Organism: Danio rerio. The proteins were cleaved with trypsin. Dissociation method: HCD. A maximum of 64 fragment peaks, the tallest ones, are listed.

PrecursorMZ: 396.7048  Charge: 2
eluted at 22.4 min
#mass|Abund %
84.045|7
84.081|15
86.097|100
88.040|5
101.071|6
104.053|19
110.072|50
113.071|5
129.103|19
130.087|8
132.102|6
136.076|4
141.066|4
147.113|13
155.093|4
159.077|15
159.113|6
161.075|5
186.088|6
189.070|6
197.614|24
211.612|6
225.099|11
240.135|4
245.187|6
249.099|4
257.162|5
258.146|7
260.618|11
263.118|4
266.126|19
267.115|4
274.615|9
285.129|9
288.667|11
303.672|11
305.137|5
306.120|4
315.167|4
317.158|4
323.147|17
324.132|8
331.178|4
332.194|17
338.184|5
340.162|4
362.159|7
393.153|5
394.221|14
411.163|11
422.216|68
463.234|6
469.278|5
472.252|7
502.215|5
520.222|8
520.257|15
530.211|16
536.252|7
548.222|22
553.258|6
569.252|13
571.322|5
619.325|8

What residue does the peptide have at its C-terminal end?
Leucine or isoleucine, symbol L/I.

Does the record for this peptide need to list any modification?
Nope.

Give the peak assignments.
132.102 = y1, 245.187 = y2, 469.278 = y4, 303.672 = y5^2+, 324.132 = b3, 411.163 = b4, 548.222 = b5, 274.615 = b5^2+, 306.120 = b3-H2O, 393.153 = b4-H2O, 530.211 = b5-H2O, 88.040 = a1, 159.077 = a2, 338.184 = internal SHL, 362.159 = internal HSH, 86.097 = imm L/I, 110.072 = imm H

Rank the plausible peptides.
DAHSHLL [95%]

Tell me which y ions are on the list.
y1, y2, y4 and y5.

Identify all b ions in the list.
b3, b4 and b5.

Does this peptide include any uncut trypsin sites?
None were missed.